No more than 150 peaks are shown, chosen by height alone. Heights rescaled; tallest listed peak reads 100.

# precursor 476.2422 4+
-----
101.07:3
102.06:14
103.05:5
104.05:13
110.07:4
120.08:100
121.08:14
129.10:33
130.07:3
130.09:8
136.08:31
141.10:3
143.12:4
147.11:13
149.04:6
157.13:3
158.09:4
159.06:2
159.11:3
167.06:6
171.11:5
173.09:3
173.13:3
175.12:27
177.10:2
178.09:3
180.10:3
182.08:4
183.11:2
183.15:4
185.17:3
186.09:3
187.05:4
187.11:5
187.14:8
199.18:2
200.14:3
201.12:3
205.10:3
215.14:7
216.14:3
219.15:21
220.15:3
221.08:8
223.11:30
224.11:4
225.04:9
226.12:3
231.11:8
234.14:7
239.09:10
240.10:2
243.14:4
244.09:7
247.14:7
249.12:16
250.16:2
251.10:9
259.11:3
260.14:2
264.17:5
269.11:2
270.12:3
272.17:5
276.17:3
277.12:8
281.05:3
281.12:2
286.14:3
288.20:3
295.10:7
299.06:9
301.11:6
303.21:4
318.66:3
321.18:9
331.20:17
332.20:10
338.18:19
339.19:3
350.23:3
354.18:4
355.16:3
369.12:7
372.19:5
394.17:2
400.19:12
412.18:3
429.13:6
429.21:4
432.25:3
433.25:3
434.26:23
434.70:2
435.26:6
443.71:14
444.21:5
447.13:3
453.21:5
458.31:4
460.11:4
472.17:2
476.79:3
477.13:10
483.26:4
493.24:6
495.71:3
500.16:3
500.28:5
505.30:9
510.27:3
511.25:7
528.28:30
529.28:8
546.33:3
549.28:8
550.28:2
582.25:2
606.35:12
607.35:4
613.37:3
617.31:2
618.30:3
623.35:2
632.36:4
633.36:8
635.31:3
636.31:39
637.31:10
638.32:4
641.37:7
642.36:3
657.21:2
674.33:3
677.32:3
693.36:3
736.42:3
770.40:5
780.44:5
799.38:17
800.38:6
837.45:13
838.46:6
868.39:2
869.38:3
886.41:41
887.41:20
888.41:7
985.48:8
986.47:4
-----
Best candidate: KNEGVIEFVSYSDMKR
Confidence: near certain
Next best: none in contention
Theoretical neutral mass: 1900.9353 Da
Intensity explained: 59%
Organism: Homo sapiens
Neutral mass: 1900.940 Da
Peak labels: y_1 +R at 175.12, y_2 +K at 303.21, y_3 +M at 434.26, y_4 +D at 549.28, y_5 +S at 636.31, y_5++ at 318.66, y_6 +Y at 799.38, y_6++ at 400.19, y_7 +S at 886.41, y_7++ at 443.71, y_8 +V at 985.48, y_8++ at 493.24, b_3 +KNE at 372.19, b_4 +G at 429.21, b_5 +V at 528.28, b_6 +I at 641.37, y_1-NH3 at 158.09, y_5-H2O at 618.30, y_7-H2O at 868.39, y_7-NH3 at 869.38, y_7-H2O++ at 434.70, b_2-NH3 at 226.12, b_3-H2O at 354.18, b_3-NH3 at 355.16, b_3-NH3++ at 178.09, b_4-NH3 at 412.18, b_5-H2O at 510.27, b_5-NH3 at 511.25, b_6-H2O at 623.35, a_5 at 500.28, a_6 at 613.37, internal VS-CO at 159.11, internal VS at 187.11, internal IE-CO at 215.14, internal FV-CO at 219.15, internal SY-CO at 223.11, internal IE at 243.14, internal NE at 244.09, internal FV at 247.14, internal EF-CO at 249.12, internal SY at 251.10, internal EF-H2O at 259.11, internal MK at 260.14, internal EF at 277.12, internal EGV at 286.14, internal NEG at 301.11, Imm-E at 102.06, Imm-M at 104.05, Imm-F at 120.08, Imm-Y at 136.08, Imm-F 13C at 121.08, internal FV-CO 13C at 220.15, internal SY-CO 13C at 224.11, y_3 13C at 435.26, y_7++ 13C at 444.21, b_5 13C at 529.28, y_4 13C at 550.28, y_5 13C at 637.31, y_5 13C2 at 638.32, y_6 13C at 800.38, y_7 13C at 887.41

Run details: Derived from Homo sapiens. Sample conditions: strain: primary human umbilical vein endothelial cells (HUVEC); material: cells; extract: nuclear protein fraction; treatment: untreated control; method: Q Exactive, data-dependent label-free. Digestion was done with trypsin. For these spectra the fragmentation method was HCD.